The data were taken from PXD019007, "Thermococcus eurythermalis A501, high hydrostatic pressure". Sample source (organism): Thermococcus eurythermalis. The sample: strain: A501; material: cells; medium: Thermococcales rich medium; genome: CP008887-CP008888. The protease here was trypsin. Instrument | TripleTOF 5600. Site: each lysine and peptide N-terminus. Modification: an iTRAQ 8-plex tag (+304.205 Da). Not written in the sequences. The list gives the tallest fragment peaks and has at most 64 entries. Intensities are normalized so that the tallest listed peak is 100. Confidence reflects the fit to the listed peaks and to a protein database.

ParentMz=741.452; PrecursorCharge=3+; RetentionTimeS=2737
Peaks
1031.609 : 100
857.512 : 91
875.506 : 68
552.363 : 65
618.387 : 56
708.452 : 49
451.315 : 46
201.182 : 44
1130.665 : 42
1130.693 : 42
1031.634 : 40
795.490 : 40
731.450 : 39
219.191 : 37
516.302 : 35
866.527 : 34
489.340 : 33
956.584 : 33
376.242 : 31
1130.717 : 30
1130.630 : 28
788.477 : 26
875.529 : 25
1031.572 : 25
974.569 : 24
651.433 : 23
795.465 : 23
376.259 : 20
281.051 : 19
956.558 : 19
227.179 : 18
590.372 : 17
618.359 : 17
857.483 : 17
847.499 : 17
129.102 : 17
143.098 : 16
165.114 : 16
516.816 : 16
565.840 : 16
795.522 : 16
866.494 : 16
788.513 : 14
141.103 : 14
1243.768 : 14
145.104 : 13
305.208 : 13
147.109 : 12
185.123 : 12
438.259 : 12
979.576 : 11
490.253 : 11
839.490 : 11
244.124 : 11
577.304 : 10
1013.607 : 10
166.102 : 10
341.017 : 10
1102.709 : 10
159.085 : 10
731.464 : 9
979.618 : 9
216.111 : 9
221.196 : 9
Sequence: ALELGSVGVLLASGVTK [confident, 99%]
Elemental formula: C86[13C]14H176N24[15N]2O29
Theoretical neutral mass: 2221.3507 Da
Protein match: Triosephosphate isomerase (tpiA, A0A097QS13)
Residues: 194-210
Organism: Thermococcus eurythermalis
Precursor neutral mass: 2221.334 Da
Labelled peaks:
451.315	y1
489.340	b2
552.363	y2
590.372	a3
618.387	b3
651.433	y3
708.452	y4
731.464	b4
788.477	b5
795.490	y5
857.512	b6-H2O
866.527	y6
875.506	b6
956.584	b7-H2O
974.569	b7
979.618	y7
1013.607	b8-H2O
1031.609	b8
1130.665	b9
1243.768	b10